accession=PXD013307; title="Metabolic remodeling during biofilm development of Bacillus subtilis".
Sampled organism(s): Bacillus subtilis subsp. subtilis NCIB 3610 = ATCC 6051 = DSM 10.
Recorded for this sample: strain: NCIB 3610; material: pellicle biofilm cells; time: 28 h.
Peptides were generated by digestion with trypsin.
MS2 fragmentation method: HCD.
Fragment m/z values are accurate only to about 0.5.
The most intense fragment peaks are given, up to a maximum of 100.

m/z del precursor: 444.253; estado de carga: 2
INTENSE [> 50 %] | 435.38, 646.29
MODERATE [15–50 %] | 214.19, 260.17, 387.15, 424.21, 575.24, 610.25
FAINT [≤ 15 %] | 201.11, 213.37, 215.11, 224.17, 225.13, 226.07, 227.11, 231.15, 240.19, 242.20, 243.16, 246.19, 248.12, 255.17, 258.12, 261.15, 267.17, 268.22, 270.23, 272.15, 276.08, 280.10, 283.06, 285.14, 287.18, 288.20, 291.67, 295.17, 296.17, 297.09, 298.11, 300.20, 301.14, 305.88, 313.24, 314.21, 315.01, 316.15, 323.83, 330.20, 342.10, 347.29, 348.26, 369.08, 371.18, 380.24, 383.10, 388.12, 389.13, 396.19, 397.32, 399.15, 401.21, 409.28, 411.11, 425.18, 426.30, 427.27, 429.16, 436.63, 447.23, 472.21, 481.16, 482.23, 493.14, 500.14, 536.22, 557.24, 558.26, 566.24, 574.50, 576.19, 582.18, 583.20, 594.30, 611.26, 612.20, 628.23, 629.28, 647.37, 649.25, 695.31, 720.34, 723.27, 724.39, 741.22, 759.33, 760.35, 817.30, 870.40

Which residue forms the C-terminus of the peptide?
K, lysine.

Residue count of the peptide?
The peptide has 7 residues.

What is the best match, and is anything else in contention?
QLAEWLK
ID confidence: 95%
Competing matches: none

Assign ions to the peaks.
a2 214.19, b2-H2O 224.17, y2 260.17, b3-H2O 295.17, b3-NH3 296.17, b3 313.24, b4-H2O 424.21, y3-NH3 429.16, prec-H2O^2 435.38, y4-H2O 557.24, y4 575.24, y4+i 576.19, b5-H2O 610.25, y5 646.29, y5+i 647.37, b6-H2O 723.27, y6 759.33, y6+i 760.35

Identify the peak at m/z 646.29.
Ion: y5. m/z: 646.29. Corresponds to the last 5 residues (AEWLK), charge 1+.

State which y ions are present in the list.
y2, y4, y5 and y6.